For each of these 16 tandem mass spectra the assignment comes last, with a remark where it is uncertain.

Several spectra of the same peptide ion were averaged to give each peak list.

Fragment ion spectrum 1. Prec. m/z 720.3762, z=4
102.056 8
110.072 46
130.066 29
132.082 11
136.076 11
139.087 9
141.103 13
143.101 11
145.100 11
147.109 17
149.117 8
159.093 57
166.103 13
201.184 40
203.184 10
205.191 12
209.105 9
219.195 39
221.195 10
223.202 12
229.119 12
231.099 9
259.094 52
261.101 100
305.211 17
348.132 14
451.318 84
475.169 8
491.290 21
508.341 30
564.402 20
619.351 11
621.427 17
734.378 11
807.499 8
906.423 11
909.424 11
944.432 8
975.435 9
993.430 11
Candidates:
1. (itraq8)-WQDGN(deam)SVTEEDIHALAGWLK(itraq8) - 0.90
Assigned peaks: 451.32 y1; 159.09 immonium W; 110.07 immonium H; 491.29 b1; 564.40 y2; 305.21 intact tag; 906.42 b5; 619.35 b2; 734.38 b3; 975.44 b6-H2O; 475.17 internal-TEED; 102.06 immonium E; 807.50 y4; 944.43 b14++

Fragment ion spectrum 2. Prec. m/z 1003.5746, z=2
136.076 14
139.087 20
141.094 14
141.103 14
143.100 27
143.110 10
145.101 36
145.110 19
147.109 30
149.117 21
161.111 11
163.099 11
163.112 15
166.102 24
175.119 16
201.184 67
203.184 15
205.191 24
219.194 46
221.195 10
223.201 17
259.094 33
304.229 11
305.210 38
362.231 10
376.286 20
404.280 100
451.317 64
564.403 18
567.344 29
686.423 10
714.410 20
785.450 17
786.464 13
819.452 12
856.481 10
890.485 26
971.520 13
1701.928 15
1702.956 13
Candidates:
1. (itraq8)-VYFAADEQTLLK(itraq8) - 0.99
Assigned peaks: 404.28 b1; 451.32 y1; 305.21 intact tag; 567.34 b2; 714.41 b3; 376.29 a1; 564.40 y2; 785.45 b4; 136.08 immonium Y; 786.46 b4 13C; 971.52 b6; 686.42 a3; 856.48 b5

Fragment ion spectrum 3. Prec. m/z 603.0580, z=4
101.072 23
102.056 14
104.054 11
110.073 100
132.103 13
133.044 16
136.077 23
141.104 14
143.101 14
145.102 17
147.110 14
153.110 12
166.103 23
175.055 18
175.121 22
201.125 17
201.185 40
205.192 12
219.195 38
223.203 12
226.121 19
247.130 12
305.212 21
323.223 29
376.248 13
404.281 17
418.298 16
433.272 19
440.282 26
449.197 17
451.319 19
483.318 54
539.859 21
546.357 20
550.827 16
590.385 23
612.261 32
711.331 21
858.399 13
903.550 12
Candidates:
1. (itraq8)-VYAGN(deam)EHNHAAQQPQVLDI - 0.30
2. (itraq8)-VYAGNEHN(deam)HAAQQPQVLDI - 0.30
The peaks do not settle the modification site.
Assigned peaks for the first candidate: 110.07 immonium H; 136.08 immonium Y; 101.07 immonium Q; 305.21 intact tag; 404.28 b1; 102.06 immonium E; 132.10 y1; 247.13 y2

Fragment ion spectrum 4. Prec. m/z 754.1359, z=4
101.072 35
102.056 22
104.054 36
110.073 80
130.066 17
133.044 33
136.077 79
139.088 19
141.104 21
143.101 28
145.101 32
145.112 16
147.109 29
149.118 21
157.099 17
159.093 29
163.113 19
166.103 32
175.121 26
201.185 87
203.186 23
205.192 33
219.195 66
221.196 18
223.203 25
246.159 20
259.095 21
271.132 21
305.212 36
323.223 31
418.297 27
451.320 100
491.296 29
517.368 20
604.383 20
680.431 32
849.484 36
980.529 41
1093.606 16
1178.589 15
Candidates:
1. (itraq8)-WLSTGMLC(cam)ASASSNETGYLTQK(itraq8) - 0.90
Assigned peaks: 451.32 y1; 136.08 immonium Y; 980.53 b6; 104.05 immonium M; 305.21 intact tag; 849.48 b5; 101.07 immonium Q; 133.04 immonium C(cam); 680.43 y3; 159.09 immonium W; 491.30 b1; 102.06 immonium E; 604.38 b2; 1093.61 b7

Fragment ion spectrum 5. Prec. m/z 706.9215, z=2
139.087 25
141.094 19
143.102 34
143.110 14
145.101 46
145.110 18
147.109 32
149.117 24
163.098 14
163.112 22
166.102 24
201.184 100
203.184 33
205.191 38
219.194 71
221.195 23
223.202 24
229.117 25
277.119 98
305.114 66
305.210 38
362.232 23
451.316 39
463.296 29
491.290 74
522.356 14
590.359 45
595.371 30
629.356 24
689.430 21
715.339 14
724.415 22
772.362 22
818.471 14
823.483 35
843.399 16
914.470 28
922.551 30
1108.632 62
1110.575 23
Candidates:
1. (itraq8)-WVVEGSK(itraq8) - 0.99
Assigned peaks: 491.29 b1; 590.36 b2; 451.32 y1; 305.21 intact tag; 823.48 y5; 922.55 y6; 595.37 y3; 463.30 a1; 724.42 y4; 689.43 b3; 818.47 b4

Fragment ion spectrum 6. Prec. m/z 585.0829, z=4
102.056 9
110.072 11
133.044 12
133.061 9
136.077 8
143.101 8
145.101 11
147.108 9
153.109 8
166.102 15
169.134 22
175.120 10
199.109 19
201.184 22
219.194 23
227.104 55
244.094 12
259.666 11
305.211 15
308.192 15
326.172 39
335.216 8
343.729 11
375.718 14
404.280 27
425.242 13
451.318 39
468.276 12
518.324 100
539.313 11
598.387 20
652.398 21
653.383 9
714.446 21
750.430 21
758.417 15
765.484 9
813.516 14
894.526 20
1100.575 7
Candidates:
1. (itraq8)-VNPVVPEVVN(deam)QVC(cam)FK(itraq8) - 0.99
Assigned peaks: 518.32 b2; 451.32 y1; 326.17 internal-VPE; 404.28 b1; 714.45 b4; 598.39 y2; 305.21 intact tag; 758.42 y3; 813.52 b5; 425.24 internal-VVPE; 133.04 immonium C(cam); 102.06 immonium E; 1100.58 y6

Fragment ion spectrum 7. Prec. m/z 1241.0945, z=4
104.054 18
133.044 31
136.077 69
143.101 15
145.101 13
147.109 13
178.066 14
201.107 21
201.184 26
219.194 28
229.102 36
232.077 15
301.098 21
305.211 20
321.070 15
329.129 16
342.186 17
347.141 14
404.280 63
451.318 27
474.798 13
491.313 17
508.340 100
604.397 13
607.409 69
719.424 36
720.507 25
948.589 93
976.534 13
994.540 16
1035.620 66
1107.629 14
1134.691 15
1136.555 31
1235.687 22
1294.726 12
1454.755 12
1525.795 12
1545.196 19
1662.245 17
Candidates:
1. (itraq8)-VSIDTSSLQYENDDLMRPDFNNDDYAIAC(cam)C(cam)VSPMIVGK(itraq8) - 0.99
Assigned peaks: 508.34 y2; 948.59 y6; 607.41 y3; 136.08 immonium Y; 1035.62 y7; 404.28 b1; 229.10 internal-PM; 719.42 b4; 1136.56 b17++; 133.04 immonium C(cam); 451.32 y1; 1235.69 b9; 201.11 internal-PM-CO; 305.21 intact tag; 1545.20 b24++; 104.05 immonium M; 342.19 internal-PMI; 491.31 b2; 1662.25 b26++; 329.13 internal-C(cam)VS-H2O; 994.54 b7; 1134.69 y8; 321.07 internal-C(cam)C(cam); 232.08 internal-AC(cam); 347.14 internal-C(cam)VS; 1107.63 b8; 604.40 b3; 976.53 b7-H2O; 474.80 y6++; 1294.73 y9; 1454.76 y10; 1525.80 y11

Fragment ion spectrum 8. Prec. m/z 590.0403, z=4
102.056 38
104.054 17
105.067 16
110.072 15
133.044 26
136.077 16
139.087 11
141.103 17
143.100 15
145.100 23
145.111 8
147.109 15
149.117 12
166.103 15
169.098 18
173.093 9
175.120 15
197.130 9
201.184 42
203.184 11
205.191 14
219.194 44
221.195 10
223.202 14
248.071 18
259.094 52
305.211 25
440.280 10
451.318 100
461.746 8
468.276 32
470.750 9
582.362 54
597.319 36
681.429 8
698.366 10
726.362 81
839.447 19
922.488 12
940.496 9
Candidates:
1. (itraq8)-YEEITASC(cam)SC(cam)GNVMK(itraq8) - 0.99
Assigned peaks: 451.32 y1; 726.36 b3; 582.36 y2; 259.09 internal-EE; 102.06 immonium E; 597.32 b2; 468.28 b1; 133.04 immonium C(cam); 305.21 intact tag; 145.10 internal-TA-CO; 839.45 b4; 248.07 internal-SC(cam); 104.05 immonium M; 136.08 immonium Y; 922.49 b5-H2O; 698.37 a3; 440.28 a1; 173.09 internal-TA; 940.50 b5; 681.43 y3

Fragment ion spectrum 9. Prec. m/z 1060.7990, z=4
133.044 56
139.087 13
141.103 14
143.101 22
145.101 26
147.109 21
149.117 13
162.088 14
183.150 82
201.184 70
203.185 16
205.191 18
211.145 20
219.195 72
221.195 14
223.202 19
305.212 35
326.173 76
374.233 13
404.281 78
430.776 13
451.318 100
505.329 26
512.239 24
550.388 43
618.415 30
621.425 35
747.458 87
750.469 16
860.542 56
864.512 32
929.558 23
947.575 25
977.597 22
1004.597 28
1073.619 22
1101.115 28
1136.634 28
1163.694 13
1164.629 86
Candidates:
1. (itraq8)-VTLELSGC(cam)PIDADGFC(cam)PMDK(itraq8)FDSVLNEAVK(itraq8) - 0.99
Assigned peaks: 451.32 y1; 747.46 b4; 1164.63 b8; 183.15 internal-PI-CO; 404.28 b1; 326.17 internal-PID; 860.54 b5; 133.04 immonium C(cam); 550.39 y2; 305.21 intact tag; 621.43 y3; 864.51 y5; 618.42 b3; 1004.60 b7; 1136.63 a8; 1101.12 y14++; 505.33 b2; 947.58 b6; 512.24 internal-PIDAD; 929.56 y11++; 977.60 y6; 211.15 internal-PI; 750.47 y4; 1163.69 y8

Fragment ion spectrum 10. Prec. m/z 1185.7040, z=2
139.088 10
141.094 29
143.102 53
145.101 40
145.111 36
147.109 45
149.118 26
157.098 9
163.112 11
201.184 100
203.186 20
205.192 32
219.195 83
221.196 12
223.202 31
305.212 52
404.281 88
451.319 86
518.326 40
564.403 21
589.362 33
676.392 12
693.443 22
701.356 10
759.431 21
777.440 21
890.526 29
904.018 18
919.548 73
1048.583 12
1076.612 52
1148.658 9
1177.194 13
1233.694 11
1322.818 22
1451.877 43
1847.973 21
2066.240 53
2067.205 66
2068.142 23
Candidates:
1. (itraq8)-VNASTLK(itraq8)EPEEIK(itraq8) - 0.99
Assigned peaks: 404.28 b1; 451.32 y1; 919.55 y5; 305.21 intact tag; 1451.88 b8; 518.33 b2; 589.36 b3; 890.53 b6; 1322.82 b7; 693.44 y3; 777.44 b5; 564.40 y2; 759.43 b5-H2O; 904.02 b11++; 1177.19 p-NH3++; 676.39 b4; 1048.58 y6

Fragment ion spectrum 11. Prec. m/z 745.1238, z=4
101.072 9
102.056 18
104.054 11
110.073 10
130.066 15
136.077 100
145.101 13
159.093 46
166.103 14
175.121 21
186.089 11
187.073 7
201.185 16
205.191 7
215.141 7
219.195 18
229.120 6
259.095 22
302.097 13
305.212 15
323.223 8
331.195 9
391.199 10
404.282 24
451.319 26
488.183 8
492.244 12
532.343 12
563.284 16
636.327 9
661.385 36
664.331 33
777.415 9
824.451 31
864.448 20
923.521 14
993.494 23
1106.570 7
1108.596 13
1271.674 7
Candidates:
1. (itraq8)-VQEYVANYIN(deam)ADWIESLTATSER - 0.98
Assigned peaks: 136.08 immonium Y; 159.09 immonium W; 661.39 b3; 664.33 y6; 824.45 b4; 404.28 b1; 993.49 y9; 175.12 y1; 864.45 y8; 102.06 immonium E; 563.28 y5; 305.21 intact tag; 923.52 b5; 302.10 internal-N(deam)AD; 1108.60 b7; 532.34 b2; 492.24 y4; 186.09 internal-AN; 391.20 y3; 101.07 immonium Q; 777.42 y7; 488.18 internal-N(deam)ADW; 1271.67 b8; 187.07 internal-N(deam)A; 215.14 internal-LT; 1106.57 y10; 229.12 internal-IN(deam)

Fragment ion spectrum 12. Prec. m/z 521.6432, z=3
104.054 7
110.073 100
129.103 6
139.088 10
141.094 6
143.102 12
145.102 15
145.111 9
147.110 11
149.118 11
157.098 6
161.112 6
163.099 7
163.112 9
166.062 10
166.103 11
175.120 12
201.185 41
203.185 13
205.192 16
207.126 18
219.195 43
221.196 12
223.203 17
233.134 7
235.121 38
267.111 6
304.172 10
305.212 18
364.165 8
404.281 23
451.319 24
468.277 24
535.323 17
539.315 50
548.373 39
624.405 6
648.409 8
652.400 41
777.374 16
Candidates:
1. (itraq8)-YAIPHEPK(itraq8) - 0.99
Assigned peaks: 110.07 immonium H; 539.32 b2; 652.40 b3; 548.37 y2; 468.28 b1; 451.32 y1; 305.21 intact tag; 364.17 internal-PHE; 624.41 a3

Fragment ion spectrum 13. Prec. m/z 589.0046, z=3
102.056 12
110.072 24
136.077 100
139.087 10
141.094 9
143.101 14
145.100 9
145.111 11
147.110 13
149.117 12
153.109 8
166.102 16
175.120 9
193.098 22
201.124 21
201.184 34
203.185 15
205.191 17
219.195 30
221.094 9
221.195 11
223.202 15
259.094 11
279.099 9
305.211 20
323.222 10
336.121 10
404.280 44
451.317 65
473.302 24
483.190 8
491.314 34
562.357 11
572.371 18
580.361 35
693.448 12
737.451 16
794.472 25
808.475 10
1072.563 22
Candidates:
1. (itraq8)-VSVFGYDLEK(itraq8) - 0.99
Assigned peaks: 136.08 immonium Y; 451.32 y1; 404.28 b1; 580.36 y2; 491.31 b2; 794.47 b5; 473.30 b2-H2O; 193.10 internal-GY-CO; 1072.56 b7; 305.21 intact tag; 572.37 b3-H2O; 737.45 b4; 693.45 y3; 102.06 immonium E; 562.36 y2-H2O; 336.12 internal-GYD; 808.48 y4; 221.09 internal-GY; 279.10 internal-YD; 483.19 internal-FGYD

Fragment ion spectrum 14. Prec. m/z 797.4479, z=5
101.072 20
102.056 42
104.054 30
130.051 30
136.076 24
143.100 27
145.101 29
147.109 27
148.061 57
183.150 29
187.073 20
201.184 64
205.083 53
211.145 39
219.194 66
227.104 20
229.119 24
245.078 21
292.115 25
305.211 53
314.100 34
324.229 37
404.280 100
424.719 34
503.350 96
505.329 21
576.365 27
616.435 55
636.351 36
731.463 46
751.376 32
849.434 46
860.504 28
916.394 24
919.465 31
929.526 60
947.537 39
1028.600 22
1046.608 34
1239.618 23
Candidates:
1. (itraq8)-VVIDESVIDGQSK(itraq8)PLLIYGK(itraq8)PEAQQASGE - 0.90
Assigned peaks: 404.28 b1; 503.35 b2; 929.53 b6-H2O; 148.06 y1; 616.44 b3; 205.08 y2; 305.21 intact tag; 731.46 b4; 102.06 immonium E; 211.15 internal-PL; 947.54 b6; 324.23 internal-PLL; 1046.61 b7; 130.05 y1-H2O; 183.15 internal-PL-CO; 860.50 b5; 292.12 y3; 916.39 y9; 136.08 immonium Y; 229.12 internal-ID; 1028.60 b7-H2O; 245.08 internal-DE; 227.10 internal-PE; 101.07 immonium Q; 187.07 y2-H2O

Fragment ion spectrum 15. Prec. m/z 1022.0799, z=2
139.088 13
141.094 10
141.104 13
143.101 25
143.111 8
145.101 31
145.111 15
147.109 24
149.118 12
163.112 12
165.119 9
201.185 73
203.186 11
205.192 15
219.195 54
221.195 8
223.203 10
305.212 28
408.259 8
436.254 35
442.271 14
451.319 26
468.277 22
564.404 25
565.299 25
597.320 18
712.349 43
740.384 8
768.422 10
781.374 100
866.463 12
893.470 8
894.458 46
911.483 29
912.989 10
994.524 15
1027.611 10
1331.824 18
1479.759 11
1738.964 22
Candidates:
1. (itraq8)-YEN(deam)GK(itraq8)YDIK(itraq8) - 0.99
Assigned peaks: 712.35 b3; 305.21 intact tag; 451.32 y1; 564.40 y2; 468.28 b1; 1331.82 y6; 597.32 b2; 1479.76 b7; 740.38 b7++

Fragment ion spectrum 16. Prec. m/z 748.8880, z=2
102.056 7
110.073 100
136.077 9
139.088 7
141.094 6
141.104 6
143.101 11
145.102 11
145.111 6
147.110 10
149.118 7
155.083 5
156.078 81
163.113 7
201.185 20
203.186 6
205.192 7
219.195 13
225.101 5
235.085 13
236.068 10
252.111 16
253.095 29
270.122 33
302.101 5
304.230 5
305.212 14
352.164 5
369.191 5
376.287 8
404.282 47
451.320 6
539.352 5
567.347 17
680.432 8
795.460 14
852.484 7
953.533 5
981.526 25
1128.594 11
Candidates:
1. (itraq8)-VYLDGEFVNH - 0.99
Assigned peaks: 110.07 immonium H; 156.08 y1; 404.28 b1; 270.12 y2; 253.10 y2-NH3; 981.53 b6; 567.35 b2; 252.11 y2-H2O; 795.46 b4; 305.21 intact tag; 1128.59 b7; 136.08 immonium Y; 680.43 b3; 376.29 a1; 852.48 b5; 102.06 immonium E; 953.53 a6; 302.10 internal-DGE; 539.35 a2; 369.19 y3; 352.16 y3-NH3

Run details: This one is from Escherichia coli. Fragmentation was carried out by HCD.